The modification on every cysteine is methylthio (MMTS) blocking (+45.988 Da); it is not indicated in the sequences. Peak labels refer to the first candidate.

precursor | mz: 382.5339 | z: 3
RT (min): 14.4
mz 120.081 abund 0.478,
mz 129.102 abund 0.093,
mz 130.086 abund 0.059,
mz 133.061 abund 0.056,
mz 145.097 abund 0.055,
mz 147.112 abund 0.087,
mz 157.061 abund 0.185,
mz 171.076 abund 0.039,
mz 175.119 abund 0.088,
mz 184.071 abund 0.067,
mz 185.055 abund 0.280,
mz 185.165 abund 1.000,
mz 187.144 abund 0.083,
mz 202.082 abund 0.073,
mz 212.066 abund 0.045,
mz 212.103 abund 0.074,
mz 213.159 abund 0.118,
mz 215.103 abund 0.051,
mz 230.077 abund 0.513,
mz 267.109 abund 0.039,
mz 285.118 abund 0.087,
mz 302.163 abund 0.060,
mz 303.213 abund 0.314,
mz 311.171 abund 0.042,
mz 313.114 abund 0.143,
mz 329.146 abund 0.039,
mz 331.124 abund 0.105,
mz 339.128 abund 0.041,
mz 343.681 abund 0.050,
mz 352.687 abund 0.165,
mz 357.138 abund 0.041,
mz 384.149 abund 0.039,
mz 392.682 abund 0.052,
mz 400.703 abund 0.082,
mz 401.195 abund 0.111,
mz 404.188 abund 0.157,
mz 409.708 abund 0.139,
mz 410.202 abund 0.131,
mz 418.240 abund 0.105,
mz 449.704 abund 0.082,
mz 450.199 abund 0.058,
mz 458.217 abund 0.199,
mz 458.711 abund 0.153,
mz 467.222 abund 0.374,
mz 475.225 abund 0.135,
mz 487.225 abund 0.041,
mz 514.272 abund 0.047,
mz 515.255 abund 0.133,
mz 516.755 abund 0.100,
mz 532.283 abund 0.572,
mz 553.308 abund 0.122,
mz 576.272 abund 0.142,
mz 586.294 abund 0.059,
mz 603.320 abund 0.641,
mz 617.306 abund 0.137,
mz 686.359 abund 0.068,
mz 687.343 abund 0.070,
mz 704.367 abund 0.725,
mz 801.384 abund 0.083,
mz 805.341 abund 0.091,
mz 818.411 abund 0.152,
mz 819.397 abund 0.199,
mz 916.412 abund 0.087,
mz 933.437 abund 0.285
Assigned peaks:
y1-H2O 129.10
y1-NH3 130.09
y1 147.11
a2 185.17
int DN-CO 202.08
b2 213.16
int DN 230.08
y5 2+ 352.69
y6-NH3 2+ 401.20
y6 2+ 409.71
b7-NH3 2+ 410.20
y7-H2O 2+ 458.22
y7-NH3 2+ 458.71
y7 2+ 467.22
y8-NH3 2+ 515.26
y5-NH3 687.34
y5 704.37
y6-NH3 801.38
y6 818.41
b7-NH3 819.40
y7-NH3 916.41
y7 933.44
Call: VIDNIH[+15.9949]QYK
Reliability: speculative
Observed mass: 1144.580 Da

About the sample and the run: The sample derives from Marchantia polymorpha. The proteins underwent trypsin digestion. Data were collected with HCD fragmentation on Orbitrap Exploris 480.